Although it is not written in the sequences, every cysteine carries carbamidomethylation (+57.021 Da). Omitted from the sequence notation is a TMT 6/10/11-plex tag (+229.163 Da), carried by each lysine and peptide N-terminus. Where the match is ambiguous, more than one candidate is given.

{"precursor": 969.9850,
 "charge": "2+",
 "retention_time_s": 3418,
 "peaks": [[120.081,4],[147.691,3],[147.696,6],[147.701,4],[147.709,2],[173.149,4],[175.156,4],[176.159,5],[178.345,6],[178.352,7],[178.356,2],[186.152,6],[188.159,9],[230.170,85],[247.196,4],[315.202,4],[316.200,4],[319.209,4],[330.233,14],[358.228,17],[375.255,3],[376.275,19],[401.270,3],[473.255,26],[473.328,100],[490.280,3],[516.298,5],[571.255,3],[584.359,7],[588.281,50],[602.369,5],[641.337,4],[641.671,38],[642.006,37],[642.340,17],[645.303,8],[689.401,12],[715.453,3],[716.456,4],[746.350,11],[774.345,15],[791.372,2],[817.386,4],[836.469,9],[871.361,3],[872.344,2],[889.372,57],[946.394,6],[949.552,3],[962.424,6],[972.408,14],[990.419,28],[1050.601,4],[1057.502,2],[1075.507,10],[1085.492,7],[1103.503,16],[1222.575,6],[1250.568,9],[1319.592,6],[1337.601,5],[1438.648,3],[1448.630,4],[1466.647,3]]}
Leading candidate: QDDGEDTLFSEPK - confident
Modified residues: only the fixed ones; Precursor mass error: -3.6 ppm; Matched intensity: 74%; Backbone bonds with an ion: 12 of 12; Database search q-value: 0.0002; From protein: Uncharacterized protein C1orf198 (C1orf198, Q9H425); Protein positions: 294-306; Precursor neutral mass: 1937.955 Da; Stretches of unproven order: none
Interpreted peaks: 473.328 y2, 230.170 cleaved tag, 889.372 b6, 588.281 b3, 990.419 b7, 473.255 b2, 376.275 y1, 358.228 b1, 1103.503 b8, 774.345 b5, 972.408 b7-H2O, 330.233 a1, 689.401 y4, 746.350 a5, 1075.507 a8, 836.469 y5, 1250.568 b9, 645.303 b4, 584.359 y3-H2O, 1085.492 b8-H2O, 1222.575 a9, 1319.592 b10-H2O, 962.424 a7, 1337.601 b10, 602.369 y3, 120.081 immonium F, 1050.601 y7, 1448.630 b11-H2O, 871.361 b6-H2O, 1466.647 b11, 949.552 y6, 571.255 b3-NH3, 1438.648 a11, 872.344 b6-NH3, 791.372 y12 2+

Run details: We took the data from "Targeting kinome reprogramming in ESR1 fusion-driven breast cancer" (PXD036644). Species listed for the study: Homo sapiens and Mus musculus. Protein digestion was performed with trypsin. How were the spectra acquired? On LTQ Orbitrap, using HCD.